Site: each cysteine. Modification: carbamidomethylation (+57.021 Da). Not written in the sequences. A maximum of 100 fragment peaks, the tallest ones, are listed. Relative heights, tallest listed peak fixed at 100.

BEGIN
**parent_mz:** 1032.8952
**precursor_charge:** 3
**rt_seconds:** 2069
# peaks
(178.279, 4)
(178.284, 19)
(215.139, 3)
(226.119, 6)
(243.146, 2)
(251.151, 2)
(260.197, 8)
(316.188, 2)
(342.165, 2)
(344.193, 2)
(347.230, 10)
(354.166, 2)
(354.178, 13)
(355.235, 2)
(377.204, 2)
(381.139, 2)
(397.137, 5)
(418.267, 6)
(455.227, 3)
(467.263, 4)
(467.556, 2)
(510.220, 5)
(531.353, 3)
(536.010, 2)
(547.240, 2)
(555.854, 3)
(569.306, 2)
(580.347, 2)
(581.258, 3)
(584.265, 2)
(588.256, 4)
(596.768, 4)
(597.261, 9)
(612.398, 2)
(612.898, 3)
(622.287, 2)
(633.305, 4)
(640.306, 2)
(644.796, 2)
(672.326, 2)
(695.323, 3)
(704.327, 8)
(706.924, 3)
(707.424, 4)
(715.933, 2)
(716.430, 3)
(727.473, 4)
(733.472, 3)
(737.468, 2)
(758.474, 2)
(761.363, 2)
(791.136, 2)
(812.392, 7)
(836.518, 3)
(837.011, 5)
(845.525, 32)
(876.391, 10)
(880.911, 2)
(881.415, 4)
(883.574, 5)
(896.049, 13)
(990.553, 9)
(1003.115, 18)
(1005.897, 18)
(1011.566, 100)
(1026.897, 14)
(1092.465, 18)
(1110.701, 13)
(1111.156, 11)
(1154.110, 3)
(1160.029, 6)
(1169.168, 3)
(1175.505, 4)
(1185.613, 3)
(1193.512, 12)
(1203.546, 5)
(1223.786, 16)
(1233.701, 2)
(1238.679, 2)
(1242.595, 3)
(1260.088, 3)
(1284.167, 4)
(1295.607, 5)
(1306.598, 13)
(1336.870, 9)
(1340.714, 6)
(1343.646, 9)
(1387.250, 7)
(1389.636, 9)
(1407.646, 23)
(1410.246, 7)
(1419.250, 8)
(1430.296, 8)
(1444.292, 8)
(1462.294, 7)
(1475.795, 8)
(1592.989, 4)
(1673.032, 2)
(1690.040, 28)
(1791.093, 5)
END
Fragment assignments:
mz,ion
260.197,y2 +IK
347.230,y3 +S
418.267,y4 +A
531.353,y5 +I
727.473,y7 +PV
883.574,y8 +R
1110.701,y10 +NI
555.854,y10^2
1223.786,y11 +I
612.398,y11^2
1336.870,y12 +L
1592.989,y14 +QQ
1690.040,y15 +P
845.525,y15^2
1791.093,y16 +T
896.049,y16^2
1111.156,y20^2
633.305,b5
761.363,b6 +Q
876.391,b7 +D
1193.512,b10 +TES
597.261,b10^2
1306.598,b11 +I
1407.646,b12 +T
704.327,b12^2
880.911,b15^2 +PQQ
1185.613,b20^2
1419.250,b25^2
1475.795,b26^2 +I
355.235,y7-H2O^2
836.518,y15-H2O^2
837.011,y15-NH3^2
569.306,b5-CH4SO
812.392,b7-CH4SO
1175.505,b10-H2O
588.256,b10-H2O^2
1242.595,b11-CH4SO
644.796,b11-H2O^2
1343.646,b12-CH4SO
1389.636,b12-H2O
695.323,b12-H2O^2
1410.246,b25-H2O^2
1011.566,precursor-CH4SO^3
1026.897,precursor-H2O^3
215.139,int(IT)
226.119,int(PQ)
354.178,int(PQQ)
455.227,int(TPQQ)
467.263,int(PQQL)
580.347,int(PQQLI)
881.415,b15^2 isotope
Possible identities:
1. ERM[+15.9949]SIQDTESITPQQLINIRPVIASIK [99%]
Modified residues: oxidation on M3; Elemental formula: C133H230N38O44S; Calculated monoisotopic mass: 3095.6649 Da; Mass error: -0.4 ppm; Measured neutral mass: 3095.664 Da

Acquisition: The sample: organism: Bacillus subtilis; material: purified RNA polymerase complex; genotype: RNAP from helD and rpoE (delta) deletion strain; treatment: delta and HelD added; extract: SEC-enriched crosslinked peptides; fraction: SEC fraction 5. Proteins were subjected to digestion with trypsin. The instrument used was Orbitrap Fusion Lumos.